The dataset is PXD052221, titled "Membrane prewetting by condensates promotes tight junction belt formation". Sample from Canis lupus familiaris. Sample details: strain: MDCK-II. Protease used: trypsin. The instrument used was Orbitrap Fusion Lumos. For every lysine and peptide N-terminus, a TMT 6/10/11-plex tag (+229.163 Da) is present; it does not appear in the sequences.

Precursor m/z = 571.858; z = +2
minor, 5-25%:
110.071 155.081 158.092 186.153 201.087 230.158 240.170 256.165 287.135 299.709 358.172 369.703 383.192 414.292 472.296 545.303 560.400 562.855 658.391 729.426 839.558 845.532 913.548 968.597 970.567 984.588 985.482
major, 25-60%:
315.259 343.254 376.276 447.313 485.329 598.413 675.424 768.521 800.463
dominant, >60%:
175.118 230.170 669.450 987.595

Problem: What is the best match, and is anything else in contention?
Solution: LAAIAVAER 99%

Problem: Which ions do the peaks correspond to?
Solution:
- y1-NH3, 158.092
- y1, 175.118
- internal AE, 201.087
- intact tag, 230.170
- internal AAI, 256.165
- y2-NH3, 287.135
- a1, 315.259
- b1, 343.254
- y3-NH3, 358.172
- b2, 414.292
- b3, 485.329
- y5, 545.303
- prec-H2O++, 562.855
- b4, 598.413
- y6, 658.391
- b5, 669.450
- y7, 729.426
- b6, 768.521
- y8, 800.463
- b7, 839.558
- b8, 968.597